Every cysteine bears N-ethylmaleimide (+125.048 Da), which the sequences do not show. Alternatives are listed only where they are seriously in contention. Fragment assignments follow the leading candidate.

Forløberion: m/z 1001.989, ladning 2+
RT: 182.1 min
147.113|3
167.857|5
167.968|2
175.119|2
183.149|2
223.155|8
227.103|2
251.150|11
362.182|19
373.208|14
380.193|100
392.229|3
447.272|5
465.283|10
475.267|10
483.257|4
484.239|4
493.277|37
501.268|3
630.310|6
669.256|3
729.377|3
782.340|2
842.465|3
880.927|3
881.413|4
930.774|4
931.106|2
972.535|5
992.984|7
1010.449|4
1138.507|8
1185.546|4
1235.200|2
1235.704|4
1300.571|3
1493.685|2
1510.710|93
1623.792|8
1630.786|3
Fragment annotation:
y1 +K: 147.113
y3 +PE: 373.208
y4 +Q: 501.268
y5 +E: 630.310
y6 +V: 729.377
y7 +L: 842.465
y9 +CD: 1185.546
y10 +D: 1300.571
y12 +PI: 1510.710
y13 +I: 1623.792
y14++ +H: 880.927
b3 +ELH: 380.193
b4 +I: 493.277
b13: 1630.786
y4-H2O: 483.257
y4-NH3: 484.239
y12-NH3: 1493.685
b3-H2O: 362.182
b4-H2O: 475.267
a4: 465.283
precursor-H2O++: 992.984
internal LH-CO: 223.155
internal PE: 227.103
internal LH: 251.150
internal PIDCD: 669.256
internal PIDCDL: 782.340
Call: ELHIPIDCDLVEQPEK (prob. 99%)
Modifications: only the fixed ones
Chemical formula: C88H139N21O30S
Theoretical neutral mass: 2001.9717 Da
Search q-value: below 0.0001

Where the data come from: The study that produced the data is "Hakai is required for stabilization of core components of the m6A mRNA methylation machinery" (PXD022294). Species of origin: Drosophila melanogaster. Experimental condition: strain: S2R+; material: cells; genotype: control knockdown (lacZ dsRNA). Proteins were digested with trypsin. The instrument was Q Exactive Plus, and the fragmentation method was HCD.